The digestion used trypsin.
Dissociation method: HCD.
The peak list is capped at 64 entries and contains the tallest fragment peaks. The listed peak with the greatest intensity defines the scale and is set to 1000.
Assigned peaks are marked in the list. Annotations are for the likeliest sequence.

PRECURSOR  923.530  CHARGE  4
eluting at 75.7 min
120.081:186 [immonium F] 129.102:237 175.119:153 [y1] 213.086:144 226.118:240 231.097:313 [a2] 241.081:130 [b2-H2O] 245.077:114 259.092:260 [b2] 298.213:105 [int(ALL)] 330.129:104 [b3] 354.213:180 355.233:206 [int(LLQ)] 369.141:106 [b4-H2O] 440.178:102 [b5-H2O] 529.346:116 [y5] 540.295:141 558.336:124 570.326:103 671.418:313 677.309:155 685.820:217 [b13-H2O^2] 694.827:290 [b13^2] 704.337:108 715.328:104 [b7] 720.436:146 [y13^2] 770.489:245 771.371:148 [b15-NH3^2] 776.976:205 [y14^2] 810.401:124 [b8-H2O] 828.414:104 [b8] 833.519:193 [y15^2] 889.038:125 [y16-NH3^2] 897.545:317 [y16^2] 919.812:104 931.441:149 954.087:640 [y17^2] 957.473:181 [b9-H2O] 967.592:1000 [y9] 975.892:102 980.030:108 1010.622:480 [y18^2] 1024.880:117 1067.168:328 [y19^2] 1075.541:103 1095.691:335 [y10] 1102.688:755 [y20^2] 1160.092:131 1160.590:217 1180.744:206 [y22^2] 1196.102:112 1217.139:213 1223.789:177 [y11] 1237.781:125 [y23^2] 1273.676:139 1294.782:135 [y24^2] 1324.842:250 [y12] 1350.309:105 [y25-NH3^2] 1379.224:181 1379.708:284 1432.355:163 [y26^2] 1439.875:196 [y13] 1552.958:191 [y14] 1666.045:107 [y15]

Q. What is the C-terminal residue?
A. It is arginine (R).

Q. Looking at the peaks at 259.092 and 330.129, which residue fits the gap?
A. The gap amounts to 71.037; the matching residue is alanine (A) at residue mass 71.037.

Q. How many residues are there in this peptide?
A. 34 residues.

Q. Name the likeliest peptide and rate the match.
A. EEAGAEKIFQNNGVALLLQLLDTKKPELVLAAVR
P(correct): 99%
Other candidates: none found

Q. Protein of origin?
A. Protein unc-45 homolog B (UNC45B, Q8IWX7), residues 168 to 201.

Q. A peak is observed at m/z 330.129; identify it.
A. The peak at m/z 330.129 is assigned to b3, which represents the first 3 residues (EEA), charge 1+.

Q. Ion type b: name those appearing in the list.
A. b2, b3, b7, b8 and b13.